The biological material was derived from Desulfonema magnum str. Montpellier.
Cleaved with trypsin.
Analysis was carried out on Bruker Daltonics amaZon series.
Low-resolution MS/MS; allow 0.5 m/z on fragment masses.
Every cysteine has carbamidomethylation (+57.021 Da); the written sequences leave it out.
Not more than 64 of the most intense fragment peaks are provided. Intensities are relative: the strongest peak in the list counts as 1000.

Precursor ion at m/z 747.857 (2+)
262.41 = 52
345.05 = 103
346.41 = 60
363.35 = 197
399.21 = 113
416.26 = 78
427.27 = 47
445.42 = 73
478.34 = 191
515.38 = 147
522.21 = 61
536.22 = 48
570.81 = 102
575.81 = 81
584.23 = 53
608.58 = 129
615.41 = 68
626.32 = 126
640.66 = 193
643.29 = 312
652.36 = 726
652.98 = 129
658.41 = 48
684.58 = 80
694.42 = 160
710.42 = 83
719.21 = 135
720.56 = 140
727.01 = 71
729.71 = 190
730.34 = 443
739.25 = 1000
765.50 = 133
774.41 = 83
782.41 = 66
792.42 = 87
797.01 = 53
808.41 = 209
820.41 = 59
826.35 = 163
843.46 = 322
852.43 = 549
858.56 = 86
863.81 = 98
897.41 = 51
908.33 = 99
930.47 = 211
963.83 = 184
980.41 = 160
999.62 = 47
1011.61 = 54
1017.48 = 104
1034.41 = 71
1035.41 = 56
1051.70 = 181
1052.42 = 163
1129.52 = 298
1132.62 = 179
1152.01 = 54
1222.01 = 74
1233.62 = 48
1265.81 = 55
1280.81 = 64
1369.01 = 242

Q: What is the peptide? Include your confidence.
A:
1) TNEVAQSLSSDTSR - high

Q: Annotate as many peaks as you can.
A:
739.25 → precursor-H2O++
652.36 → y6
852.43 → y8
730.34 → b7
843.46 → b8
643.29 → b6
930.47 → b9
363.35 → y3
640.66 → y12++
478.34 → y4
1051.70 → y10
1132.62 → b11
826.35 → b8-NH3
980.41 → y9
515.38 → b5
765.50 → y7
626.32 → b6-NH3
1017.48 → b10
345.05 → b3
575.81 → y11++
416.26 → a4
1034.41 → y10-NH3
615.41 → a6
346.41 → y3-NH3
1035.41 → y10-NH3 isotope
262.41 → y2
1233.62 → b12
999.62 → b10-H2O
427.27 → b4-NH3

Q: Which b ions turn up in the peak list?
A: b3, b5, b6, b7, b8, b9, b10, b11 and b12.